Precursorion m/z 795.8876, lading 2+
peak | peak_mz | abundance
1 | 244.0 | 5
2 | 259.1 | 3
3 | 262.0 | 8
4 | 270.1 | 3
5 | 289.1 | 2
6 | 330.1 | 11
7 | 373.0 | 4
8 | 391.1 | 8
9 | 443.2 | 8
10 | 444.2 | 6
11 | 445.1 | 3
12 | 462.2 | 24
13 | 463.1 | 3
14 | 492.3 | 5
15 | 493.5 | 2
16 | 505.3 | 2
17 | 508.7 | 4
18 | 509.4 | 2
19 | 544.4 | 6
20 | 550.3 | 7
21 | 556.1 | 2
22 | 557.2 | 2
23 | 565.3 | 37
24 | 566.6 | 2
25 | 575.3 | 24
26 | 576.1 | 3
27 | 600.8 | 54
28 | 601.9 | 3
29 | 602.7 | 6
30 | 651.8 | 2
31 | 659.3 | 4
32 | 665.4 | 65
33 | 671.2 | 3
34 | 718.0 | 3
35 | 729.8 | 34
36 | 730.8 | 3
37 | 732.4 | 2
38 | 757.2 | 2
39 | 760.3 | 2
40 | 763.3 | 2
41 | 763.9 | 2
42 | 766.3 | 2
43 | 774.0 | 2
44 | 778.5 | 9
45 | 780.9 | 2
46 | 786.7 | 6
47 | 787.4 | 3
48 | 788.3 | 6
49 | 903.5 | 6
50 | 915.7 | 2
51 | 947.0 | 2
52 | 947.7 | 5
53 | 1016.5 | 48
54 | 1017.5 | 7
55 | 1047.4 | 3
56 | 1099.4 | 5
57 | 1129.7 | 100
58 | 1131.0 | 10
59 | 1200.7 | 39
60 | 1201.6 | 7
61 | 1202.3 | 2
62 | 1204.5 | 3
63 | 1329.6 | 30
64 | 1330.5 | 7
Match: [TMT6plex]-SNLDEDIIAEEN (0.99)
PTMs: a TMT 6/10/11-plex tag on the N-terminus | Molecular formula: C63[13C]4H108N15[15N]O28 | Precursor mass error: -1.1 ppm | Explained intensity: 50% | Protein match: Complement C3 (C3, P01024) | Position in protein: 749-760 | Taxon: Homo sapiens | Observed mass: 1589.761 Da | Peptide ends: one end was not made by the enzyme | Order not fixed by the main ion series: S1-L3, E11-N12
Peak identities: 262.0 is y2 | 391.1 is y3 | 462.2 is y4 | 575.3 is y5 | 1047.4 is y9 | 544.4 is b3 | 659.3 is b4 | 788.3 is b5 | 903.5 is b6 | 1016.5 is b7 | 1129.7 is b8 | 1200.7 is b9 | 1329.6 is b10 | 244.0 is y2-H2O | 557.2 is y5-H2O | 289.1 is a1 | 760.3 is a5 | 463.1 is y4 iso1 | 576.1 is y5 iso1 | 1017.5 is b7 iso1 | 1201.6 is b9 iso1 | 1330.5 is b10 iso1

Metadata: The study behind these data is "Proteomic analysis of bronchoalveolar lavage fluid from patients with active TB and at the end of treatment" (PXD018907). Sample from Homo sapiens. The sample: material: bronchoalveolar lavage fluid supernatant; mixed groups: active TB pretreatment and end of treatment in one TMT set; extract: albumin and IgG depleted, C18 StageTip fractionated peptides; fraction: fraction 1. Cleavage enzyme: trypsin. The spectra come from Orbitrap Fusion Lumos, and fragmentation was by CID. MS2 resolution: low (0.5 m/z tolerance).